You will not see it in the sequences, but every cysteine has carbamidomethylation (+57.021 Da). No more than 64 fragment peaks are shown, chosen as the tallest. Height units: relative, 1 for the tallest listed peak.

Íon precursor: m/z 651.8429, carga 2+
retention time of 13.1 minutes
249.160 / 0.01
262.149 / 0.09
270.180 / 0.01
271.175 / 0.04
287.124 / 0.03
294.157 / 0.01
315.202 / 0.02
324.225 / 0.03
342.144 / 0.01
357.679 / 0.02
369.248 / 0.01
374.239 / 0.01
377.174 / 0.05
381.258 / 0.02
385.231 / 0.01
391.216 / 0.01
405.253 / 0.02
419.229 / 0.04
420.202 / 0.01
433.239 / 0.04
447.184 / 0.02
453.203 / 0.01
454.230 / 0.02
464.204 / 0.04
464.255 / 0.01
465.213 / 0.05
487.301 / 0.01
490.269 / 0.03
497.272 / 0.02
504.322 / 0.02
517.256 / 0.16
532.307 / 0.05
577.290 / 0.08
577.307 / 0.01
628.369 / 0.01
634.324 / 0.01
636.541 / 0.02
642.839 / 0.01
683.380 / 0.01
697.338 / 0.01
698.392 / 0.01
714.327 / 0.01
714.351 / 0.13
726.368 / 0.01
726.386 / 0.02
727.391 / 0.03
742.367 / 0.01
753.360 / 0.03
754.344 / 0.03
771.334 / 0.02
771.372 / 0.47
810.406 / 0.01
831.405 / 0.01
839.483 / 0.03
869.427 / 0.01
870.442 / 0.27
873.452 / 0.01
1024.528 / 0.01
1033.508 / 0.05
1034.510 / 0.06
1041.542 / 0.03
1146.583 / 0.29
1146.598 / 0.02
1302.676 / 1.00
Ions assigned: y2 262.149; b3 270.180; y6(2+) 357.679; y3 377.174; b4 433.239; y4-NH3 447.184; int HLSD 453.203; y4 464.204; y9(2+) 517.256; b5 532.307; y5 577.290; p-H2O(2+) 642.839; y6-NH3 697.338; a7 698.392; y6 714.351; b7 726.386; y7-H2O 753.360; y7-NH3 754.344; y7 771.372; b8 839.483; y8 870.442; y9 1033.508; y9+i 1034.510; b10 1041.542; y10 1146.583; p 1302.676
Likeliest peptide: GVIYVGHLSDSR
Confidence: 0.99
Modifications: none | Elemental formula: C57H91N17O18 | Theoretical neutral mass: 1301.6728 Da | Precursor error: -1.2 ppm | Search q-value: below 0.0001 | Source protein: rRNA biogenesis protein RRP5 (RRP5, Q05022) | Position in protein: 722-733 | Protein's organism: Saccharomyces cerevisiae | Residues whose order the peaks leave open: G1-V2, S11-R12

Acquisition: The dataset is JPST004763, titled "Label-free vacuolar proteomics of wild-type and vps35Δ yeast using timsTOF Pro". Sample species: Saccharomyces cerevisiae. Experimental condition: strain: BY4741; material: isolated vacuoles; genotype: wild type; time: stationary phase. The enzyme used for digestion was trypsin. Mass spectrometer used: timsTOF Pro.